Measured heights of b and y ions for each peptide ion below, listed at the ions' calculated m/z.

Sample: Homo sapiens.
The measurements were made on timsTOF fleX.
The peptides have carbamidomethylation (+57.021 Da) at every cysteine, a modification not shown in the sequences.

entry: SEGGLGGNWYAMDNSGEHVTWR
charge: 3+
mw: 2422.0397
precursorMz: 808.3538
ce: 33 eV
mzs: [444.209, 561.314, 666.294, 876.383, 933.405, 990.426, 1046.968, 1200.539]
intensities: [63.1, 64.5, 65.8, 59.2, 65.8, 55.3, 86.9, 100.0]
label: ["b5", "y4", "y11++", "y14++", "y15++", "y17++", "y18++", "y10"]

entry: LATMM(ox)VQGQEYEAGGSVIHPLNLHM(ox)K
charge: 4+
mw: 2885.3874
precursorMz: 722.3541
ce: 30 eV
mzs: [564.252, 652.861, 663.320, 681.372, 709.882, 745.401, 791.379, 809.922, 848.400, 868.471, 891.454, 955.975, 976.459, 1005.530, 1020.004, 1048.515, 1105.502]
intensities: [60.4, 49.0, 38.7, 61.3, 100.0, 61.3, 40.6, 61.3, 44.3, 46.2, 75.5, 20.8, 12.3, 32.1, 71.7, 35.8, 22.6]
label: ["b5", "y11++", "b6", "y12++", "y13++", "y14++", "b7", "y15++", "b8", "y7", "y16++", "y17++", "b9", "y8", "y18++", "y19++", "b10"]

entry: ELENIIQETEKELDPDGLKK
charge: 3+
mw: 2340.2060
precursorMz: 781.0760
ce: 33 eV
mzs: [599.304, 657.393, 686.870, 751.391, 772.420, 815.420, 842.917, 871.962, 885.504, 928.504, 969.489, 985.526, 1050.047, 1106.589, 1629.833]
intensities: [31.1, 45.4, 46.2, 73.1, 46.2, 79.0, 56.3, 100.0, 38.6, 50.4, 49.6, 50.4, 48.7, 42.0, 16.0]
label: ["b5", "y6", "y12++", "y13++", "y7", "y14++", "b14++", "y15++", "y8", "y16++", "b8", "y17++", "y18++", "y19++", "y14"]

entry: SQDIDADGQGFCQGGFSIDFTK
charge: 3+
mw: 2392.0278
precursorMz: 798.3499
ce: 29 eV
mzs: [331.125, 444.209, 510.256, 559.236, 623.340, 630.273, 630.290, 857.440, 882.388, 914.462, 930.380, 971.483, 975.420]
intensities: [100.0, 43.6, 70.5, 70.5, 65.4, 85.9, 100.0, 26.9, 48.7, 47.4, 52.6, 68.0, 92.3]
label: ["b3", "b4", "y4", "b5", "y5", "b6", "y11++", "y7", "y16++", "y8", "b9", "y9", "y18++"]

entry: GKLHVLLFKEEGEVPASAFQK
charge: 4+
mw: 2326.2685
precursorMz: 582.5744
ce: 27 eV
mzs: [374.703, 422.240, 424.237, 436.267, 454.789, 493.277, 535.335, 580.309, 647.880, 648.419, 651.346, 676.390, 740.912, 748.399, 761.503, 790.446, 874.491, 908.572, 946.512, 1291.616]
intensities: [67.3, 39.6, 33.2, 24.8, 21.3, 33.7, 48.5, 79.7, 39.6, 26.7, 56.4, 40.1, 100.0, 92.1, 26.2, 89.6, 28.2, 21.8, 20.3, 14.4]
label: ["y7++", "y3", "y8++", "b4", "b8++", "y4", "b5", "y5", "b11++", "b6", "y6", "b12++", "b13++", "y7", "b7", "b14++", "b16++", "b8", "y17++", "y12"]

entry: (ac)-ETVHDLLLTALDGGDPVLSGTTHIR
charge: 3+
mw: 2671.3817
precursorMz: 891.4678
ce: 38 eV
mzs: [568.303, 684.379, 771.411, 894.954, 951.496, 983.563, 995.012]
intensities: [21.7, 32.6, 70.7, 95.7, 58.7, 55.4, 100.0]
label: ["b10++", "y6", "y7", "b17++", "b18++", "y9", "b19++"]

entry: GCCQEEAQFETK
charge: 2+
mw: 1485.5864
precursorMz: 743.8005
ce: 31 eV
mzs: [378.090, 506.149, 524.271, 635.191, 652.330, 723.367, 764.234, 835.271, 852.410, 963.329, 981.452, 1109.511, 1110.398, 1239.441, 1269.542]
intensities: [44.4, 60.0, 100.0, 31.1, 54.4, 100.0, 41.1, 45.6, 71.1, 48.9, 11.1, 38.9, 28.9, 48.9, 38.9]
label: ["b3", "b4", "y4", "b5", "y5", "y6", "b6", "b7", "y7", "b8", "y8", "y9", "b9", "b10", "y10"]